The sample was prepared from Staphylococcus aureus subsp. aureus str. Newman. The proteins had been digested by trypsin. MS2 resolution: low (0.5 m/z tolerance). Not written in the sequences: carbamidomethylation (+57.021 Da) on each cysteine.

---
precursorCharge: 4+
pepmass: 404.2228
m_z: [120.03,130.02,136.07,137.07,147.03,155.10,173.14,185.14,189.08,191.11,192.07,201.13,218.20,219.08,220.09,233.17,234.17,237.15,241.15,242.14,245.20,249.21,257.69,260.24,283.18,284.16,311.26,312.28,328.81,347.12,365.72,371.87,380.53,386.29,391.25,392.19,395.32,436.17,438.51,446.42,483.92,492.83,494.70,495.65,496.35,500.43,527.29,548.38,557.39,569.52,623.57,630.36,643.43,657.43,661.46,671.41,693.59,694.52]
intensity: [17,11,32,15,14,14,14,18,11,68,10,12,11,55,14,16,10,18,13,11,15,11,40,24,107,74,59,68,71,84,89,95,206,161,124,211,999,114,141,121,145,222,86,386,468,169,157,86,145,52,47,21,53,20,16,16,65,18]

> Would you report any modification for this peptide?
Yes, namely a heavy SILAC label on K11, a heavy SILAC label on K13 and a heavy SILAC label on R14.

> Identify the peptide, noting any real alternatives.
- NGETVEIEIDK[Label:13C(6)15N(2)]GK[Label:13C(6)15N(2)]R[Label:13C(6)15N(4)] - 99%

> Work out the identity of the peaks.
ion	m/z
y4 2+	257.69
y7 2+	436.17
y8 2+	492.83
y9 2+	557.39
y11 2+	657.43
b6	630.36
y4-H2O	496.35
y9-H2O 2+	548.38
b3-H2O	283.18

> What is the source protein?
Pyruvate carboxylase (pycA, A0A0H3JRU9), residues 1012 to 1025.

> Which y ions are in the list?
y4, y7, y8, y9 and y11.